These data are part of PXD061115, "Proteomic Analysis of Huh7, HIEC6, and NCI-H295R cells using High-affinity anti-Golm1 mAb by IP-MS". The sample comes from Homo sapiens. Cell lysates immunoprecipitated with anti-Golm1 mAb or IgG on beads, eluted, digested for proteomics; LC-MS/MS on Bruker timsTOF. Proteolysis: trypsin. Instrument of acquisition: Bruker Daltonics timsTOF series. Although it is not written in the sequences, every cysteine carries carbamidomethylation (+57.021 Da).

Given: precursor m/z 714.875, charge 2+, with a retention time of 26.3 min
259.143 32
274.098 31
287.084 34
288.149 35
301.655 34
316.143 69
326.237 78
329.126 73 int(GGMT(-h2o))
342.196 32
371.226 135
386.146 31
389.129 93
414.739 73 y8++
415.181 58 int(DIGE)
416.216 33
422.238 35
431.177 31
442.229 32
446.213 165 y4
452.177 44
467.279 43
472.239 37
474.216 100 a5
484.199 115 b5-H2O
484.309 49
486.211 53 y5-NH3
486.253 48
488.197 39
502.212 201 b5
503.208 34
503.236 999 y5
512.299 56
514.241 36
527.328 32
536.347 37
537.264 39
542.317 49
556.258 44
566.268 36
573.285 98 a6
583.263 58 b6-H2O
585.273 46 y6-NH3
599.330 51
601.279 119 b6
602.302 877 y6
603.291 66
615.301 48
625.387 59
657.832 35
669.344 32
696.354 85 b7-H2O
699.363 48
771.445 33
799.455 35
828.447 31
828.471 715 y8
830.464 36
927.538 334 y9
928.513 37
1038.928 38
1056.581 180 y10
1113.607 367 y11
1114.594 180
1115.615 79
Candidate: SDIGEVILVGGMT(-h2o)R
P(correct): 85%
Not ruled out: anything else (prob. 15%)
Mods: dehydration on T13
Calculated mass: 1427.7442 Da
Bond coverage: 7 of 13
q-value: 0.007
Protein match: Stress-70 protein, mitochondrial (HSPA9, P38646)
Taxon: Homo sapiens
Precursor neutral mass: 1427.735 Da